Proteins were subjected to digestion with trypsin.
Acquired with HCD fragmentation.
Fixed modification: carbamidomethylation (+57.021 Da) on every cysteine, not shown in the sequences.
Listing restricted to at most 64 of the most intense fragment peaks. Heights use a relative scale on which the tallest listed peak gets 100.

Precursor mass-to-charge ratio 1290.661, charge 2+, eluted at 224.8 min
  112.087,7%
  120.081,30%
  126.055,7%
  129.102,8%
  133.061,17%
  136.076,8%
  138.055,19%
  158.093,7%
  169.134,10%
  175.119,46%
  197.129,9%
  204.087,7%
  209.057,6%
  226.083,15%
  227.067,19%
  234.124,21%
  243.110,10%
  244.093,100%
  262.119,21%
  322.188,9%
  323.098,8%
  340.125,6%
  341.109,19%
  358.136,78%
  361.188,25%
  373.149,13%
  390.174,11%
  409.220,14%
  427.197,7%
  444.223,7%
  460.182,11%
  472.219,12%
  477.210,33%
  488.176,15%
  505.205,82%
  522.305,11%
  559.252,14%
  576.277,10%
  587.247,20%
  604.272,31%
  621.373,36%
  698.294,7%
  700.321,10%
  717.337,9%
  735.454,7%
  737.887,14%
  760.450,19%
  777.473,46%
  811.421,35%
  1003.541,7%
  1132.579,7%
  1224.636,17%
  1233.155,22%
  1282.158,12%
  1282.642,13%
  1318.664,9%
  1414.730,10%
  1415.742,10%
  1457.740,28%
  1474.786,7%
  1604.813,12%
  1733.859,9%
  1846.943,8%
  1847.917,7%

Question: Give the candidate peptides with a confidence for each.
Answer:
- DQNFVILEFPVEEQDRVLSFR [confident]

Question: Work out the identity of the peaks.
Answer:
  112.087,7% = immonium R-NH3
  120.081,30% = immonium F
  126.055,7% = unassigned
  129.102,8% = unassigned
  133.061,17% = unassigned
  136.076,8% = unassigned
  138.055,19% = unassigned
  158.093,7% = y1-NH3
  169.134,10% = internal PV-CO
  175.119,46% = y1
  197.129,9% = internal PV
  204.087,7% = unassigned
  209.057,6% = unassigned
  226.083,15% = b2-H2O
  227.067,19% = b2-NH3
  234.124,21% = internal NF-CO
  243.110,10% = internal QN
  244.093,100% = b2
  262.119,21% = internal NF
  322.188,9% = y2
  323.098,8% = unassigned
  340.125,6% = b3-H2O
  341.109,19% = b3-NH3
  358.136,78% = b3
  361.188,25% = internal NFV
  373.149,13% = unassigned
  390.174,11% = unassigned
  409.220,14% = y3
  427.197,7% = unassigned
  444.223,7% = unassigned
  460.182,11% = unassigned
  472.219,12% = unassigned
  477.210,33% = a4
  488.176,15% = b4-NH3
  505.205,82% = b4
  522.305,11% = y4
  559.252,14% = unassigned
  576.277,10% = a5
  587.247,20% = b5-NH3
  604.272,31% = b5
  621.373,36% = y5
  698.294,7% = unassigned
  700.321,10% = unassigned
  717.337,9% = unassigned
  735.454,7% = unassigned
  737.887,14% = y12 2+
  760.450,19% = y6-NH3
  777.473,46% = y6
  811.421,35% = y13 2+
  1003.541,7% = y8-NH3
  1132.579,7% = y9-NH3
  1224.636,17% = y20-NH3 2+
  1233.155,22% = y20 2+
  1282.158,12% = precursor-NH3 2+
  1282.642,13% = unassigned
  1318.664,9% = unassigned
  1414.730,10% = unassigned
  1415.742,10% = unassigned
  1457.740,28% = y12-NH3
  1474.786,7% = unassigned
  1604.813,12% = y13-NH3
  1733.859,9% = y14-NH3
  1846.943,8% = y15-NH3
  1847.917,7% = unassigned

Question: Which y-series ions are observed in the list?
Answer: y1, y2, y3, y4, y5, y6, y12, y13 and y20.

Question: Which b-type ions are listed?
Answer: b2, b3, b4 and b5.

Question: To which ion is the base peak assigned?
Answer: The ion at m/z 244.093 is b2, corresponding to the first 2 residues (DQ), charge 1+.